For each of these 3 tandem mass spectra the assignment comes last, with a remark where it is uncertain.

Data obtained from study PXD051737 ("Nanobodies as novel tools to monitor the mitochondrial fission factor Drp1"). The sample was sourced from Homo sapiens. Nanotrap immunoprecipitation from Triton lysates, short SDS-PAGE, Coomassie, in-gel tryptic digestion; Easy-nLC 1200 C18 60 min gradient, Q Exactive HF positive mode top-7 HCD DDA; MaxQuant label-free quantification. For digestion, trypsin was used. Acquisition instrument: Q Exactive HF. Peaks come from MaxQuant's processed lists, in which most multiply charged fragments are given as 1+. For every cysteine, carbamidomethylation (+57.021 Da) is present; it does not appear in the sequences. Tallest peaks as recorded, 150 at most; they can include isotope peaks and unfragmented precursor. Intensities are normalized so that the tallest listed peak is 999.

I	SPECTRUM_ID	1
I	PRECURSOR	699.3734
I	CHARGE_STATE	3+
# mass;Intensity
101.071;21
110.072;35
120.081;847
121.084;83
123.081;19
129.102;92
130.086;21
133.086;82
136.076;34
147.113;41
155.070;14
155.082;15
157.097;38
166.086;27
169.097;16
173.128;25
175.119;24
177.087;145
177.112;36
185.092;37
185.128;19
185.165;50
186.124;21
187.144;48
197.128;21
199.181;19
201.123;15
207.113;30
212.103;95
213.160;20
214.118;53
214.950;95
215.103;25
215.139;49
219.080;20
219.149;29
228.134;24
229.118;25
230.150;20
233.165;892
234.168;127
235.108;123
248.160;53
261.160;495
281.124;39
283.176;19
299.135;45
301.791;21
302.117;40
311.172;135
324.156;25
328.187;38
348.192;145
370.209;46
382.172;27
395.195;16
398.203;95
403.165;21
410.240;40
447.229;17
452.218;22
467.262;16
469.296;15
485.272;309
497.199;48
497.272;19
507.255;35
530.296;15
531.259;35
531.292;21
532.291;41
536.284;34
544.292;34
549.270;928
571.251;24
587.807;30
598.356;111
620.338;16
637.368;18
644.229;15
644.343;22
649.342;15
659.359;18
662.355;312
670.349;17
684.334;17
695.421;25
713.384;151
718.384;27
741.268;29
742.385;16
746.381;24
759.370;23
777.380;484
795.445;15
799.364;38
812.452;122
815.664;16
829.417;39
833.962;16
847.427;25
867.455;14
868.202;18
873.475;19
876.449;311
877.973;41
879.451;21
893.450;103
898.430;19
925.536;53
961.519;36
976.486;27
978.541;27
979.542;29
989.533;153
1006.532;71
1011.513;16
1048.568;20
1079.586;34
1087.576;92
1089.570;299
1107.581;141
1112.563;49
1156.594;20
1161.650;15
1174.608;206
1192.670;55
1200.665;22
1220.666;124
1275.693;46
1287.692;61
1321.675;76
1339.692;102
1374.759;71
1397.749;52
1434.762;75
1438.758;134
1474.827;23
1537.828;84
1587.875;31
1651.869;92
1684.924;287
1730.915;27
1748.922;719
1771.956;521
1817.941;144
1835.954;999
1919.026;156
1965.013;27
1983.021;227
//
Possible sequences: unidentified

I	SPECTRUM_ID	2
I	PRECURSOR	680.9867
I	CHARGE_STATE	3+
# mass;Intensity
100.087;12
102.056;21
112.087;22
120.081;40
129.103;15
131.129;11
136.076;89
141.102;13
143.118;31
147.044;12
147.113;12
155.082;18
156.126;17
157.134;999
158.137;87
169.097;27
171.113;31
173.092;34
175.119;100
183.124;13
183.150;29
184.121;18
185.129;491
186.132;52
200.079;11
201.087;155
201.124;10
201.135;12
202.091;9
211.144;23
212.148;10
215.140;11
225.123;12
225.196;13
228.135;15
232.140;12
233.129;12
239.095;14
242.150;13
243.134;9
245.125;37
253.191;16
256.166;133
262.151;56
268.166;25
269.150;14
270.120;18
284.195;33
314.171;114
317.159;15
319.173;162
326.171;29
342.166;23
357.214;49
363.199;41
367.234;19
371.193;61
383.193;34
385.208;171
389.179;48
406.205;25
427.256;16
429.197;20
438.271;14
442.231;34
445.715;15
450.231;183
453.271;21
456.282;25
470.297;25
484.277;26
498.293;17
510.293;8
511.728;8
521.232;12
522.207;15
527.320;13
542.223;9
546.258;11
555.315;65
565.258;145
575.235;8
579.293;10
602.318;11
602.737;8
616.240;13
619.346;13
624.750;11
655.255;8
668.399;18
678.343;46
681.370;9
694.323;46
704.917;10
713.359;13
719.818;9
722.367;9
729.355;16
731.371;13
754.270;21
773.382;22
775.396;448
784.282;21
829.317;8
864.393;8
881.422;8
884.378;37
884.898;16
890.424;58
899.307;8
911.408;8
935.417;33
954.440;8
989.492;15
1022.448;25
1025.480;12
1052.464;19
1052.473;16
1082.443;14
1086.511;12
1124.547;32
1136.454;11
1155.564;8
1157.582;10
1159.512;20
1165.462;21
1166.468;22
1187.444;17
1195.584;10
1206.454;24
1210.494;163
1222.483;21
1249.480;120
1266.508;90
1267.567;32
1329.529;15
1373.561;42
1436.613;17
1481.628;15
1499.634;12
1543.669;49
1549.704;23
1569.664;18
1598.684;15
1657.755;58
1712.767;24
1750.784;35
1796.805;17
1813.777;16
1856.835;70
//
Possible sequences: none found

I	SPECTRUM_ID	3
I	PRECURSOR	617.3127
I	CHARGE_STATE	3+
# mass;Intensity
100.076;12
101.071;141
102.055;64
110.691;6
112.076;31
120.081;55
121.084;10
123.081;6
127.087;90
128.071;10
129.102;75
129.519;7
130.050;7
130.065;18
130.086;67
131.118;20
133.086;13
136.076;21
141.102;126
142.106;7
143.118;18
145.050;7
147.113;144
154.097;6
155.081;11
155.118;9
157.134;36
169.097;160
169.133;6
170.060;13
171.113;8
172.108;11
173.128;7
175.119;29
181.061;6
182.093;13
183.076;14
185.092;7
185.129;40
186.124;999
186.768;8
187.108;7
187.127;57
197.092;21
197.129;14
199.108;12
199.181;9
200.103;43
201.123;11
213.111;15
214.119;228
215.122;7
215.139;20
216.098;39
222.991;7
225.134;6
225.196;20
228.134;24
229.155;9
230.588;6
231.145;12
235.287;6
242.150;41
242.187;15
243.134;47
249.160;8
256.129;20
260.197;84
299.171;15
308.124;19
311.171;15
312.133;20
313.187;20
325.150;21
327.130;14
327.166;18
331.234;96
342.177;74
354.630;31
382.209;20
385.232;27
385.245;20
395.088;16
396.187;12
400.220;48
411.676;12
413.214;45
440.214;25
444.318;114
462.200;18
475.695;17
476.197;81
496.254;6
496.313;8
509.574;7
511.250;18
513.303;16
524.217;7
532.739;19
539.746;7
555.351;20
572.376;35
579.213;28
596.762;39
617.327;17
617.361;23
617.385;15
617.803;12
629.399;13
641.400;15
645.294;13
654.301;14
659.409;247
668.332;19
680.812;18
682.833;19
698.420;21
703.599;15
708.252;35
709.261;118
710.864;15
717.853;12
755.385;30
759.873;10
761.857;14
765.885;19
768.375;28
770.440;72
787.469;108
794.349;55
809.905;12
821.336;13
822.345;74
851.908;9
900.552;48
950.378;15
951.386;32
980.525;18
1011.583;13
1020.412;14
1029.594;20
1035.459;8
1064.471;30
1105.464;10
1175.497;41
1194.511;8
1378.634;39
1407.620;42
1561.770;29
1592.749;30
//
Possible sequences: {"NVQALEIELQSQLALK and an iron(III) ion in place of three protons (+52.911 Da), position not fixed by the fragments": 0.90}
Marked peaks: 101.071 [Imm-Q], 102.055 [Imm-E], 129.102 [y1-H2O], 130.086 [y1-NH3], 147.113 [y1], 157.134 [internal-AL-CO], 172.108 [internal-QA-CO], 185.129 [internal-AL], 186.124 [a2], 187.127 [a2 13C], 197.092 [b2-NH3], 200.103 [internal-QA], 214.119 [b2], 215.122 [b2 13C], 215.139 [internal-IE-CO], 216.098 [internal-QS], 228.134 [internal-VQ], 242.150 [internal-LQ], 242.187 [y2-H2O], 243.134 [internal-IE], 260.197 [y2], 299.171 [internal-VQA], 313.187 [internal-QAL], 325.150 [b3-NH3], 331.234 [y3], 342.177 [b3], 385.232 [y7-H2O++], 396.187 [b4-NH3], 400.220 [internal-SQLA], 413.214 [b4], 444.318 [y4], 555.351 [y5-NH3], 572.376 [y5], 641.400 [y6-H2O], 654.301 [y11-NH3++], 659.409 [y6], 708.252 [b6], 770.440 [y7-NH3], 787.469 [y7], 809.905 [y14-H2O++], 821.336 [b7], 900.552 [y8], 950.378 [b8], 1011.583 [y9-H2O], 1029.594 [y9]